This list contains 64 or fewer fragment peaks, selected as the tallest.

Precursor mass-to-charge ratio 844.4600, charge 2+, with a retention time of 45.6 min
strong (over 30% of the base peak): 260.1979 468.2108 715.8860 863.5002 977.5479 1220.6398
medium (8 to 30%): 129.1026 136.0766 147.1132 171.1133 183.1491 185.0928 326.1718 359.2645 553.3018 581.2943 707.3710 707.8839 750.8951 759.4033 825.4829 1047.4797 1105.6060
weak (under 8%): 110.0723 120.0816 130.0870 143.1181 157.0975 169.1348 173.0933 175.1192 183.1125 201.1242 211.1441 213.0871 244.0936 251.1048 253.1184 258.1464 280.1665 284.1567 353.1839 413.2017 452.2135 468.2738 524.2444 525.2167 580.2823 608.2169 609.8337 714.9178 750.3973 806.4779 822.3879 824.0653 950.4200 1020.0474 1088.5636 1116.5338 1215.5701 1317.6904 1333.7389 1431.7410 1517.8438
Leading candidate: VASPLDQNGSFNVVIK (confidence 99%)
Mods: none
Intensity explained: 68%
Bond coverage: 11 of 15
Protein match: MAX gene-associated protein (MGA, Q8IWI9)
Location: 367-382
Residues whose order the peaks leave open: V1-A2, P4-L5, S10-F11, N12-V13
Interpreted peaks:
m/z 147.1132: y1
m/z 260.1979: y2
m/z 359.2645: y3
m/z 806.4779: y7
m/z 863.5002: y8
m/z 977.5479: y9
m/z 1105.6060: y10
m/z 553.3018: y10++
m/z 1220.6398: y11
m/z 715.8860: y13++
m/z 759.4033: y14++
m/z 171.1133: b2
m/z 258.1464: b3
m/z 1116.5338: b11
m/z 129.1026: y1-H2O
m/z 130.0870: y1-NH3
m/z 1088.5636: y10-NH3
m/z 707.3710: y13-NH3++
m/z 750.3973: y14-H2O++
m/z 750.8951: y14-NH3++
m/z 143.1181: a2
m/z 157.0975: SP-CO internal
m/z 183.1491: PL-CO internal
m/z 185.0928: SP internal
m/z 211.1441: PL internal
m/z 244.0936: DQ internal
m/z 326.1718: PLD internal
m/z 413.2017: SPLD internal
m/z 120.0816: imm(F)

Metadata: Sample: Homo sapiens. The proteins were cleaved with trypsin. Fragmentation method: HCD.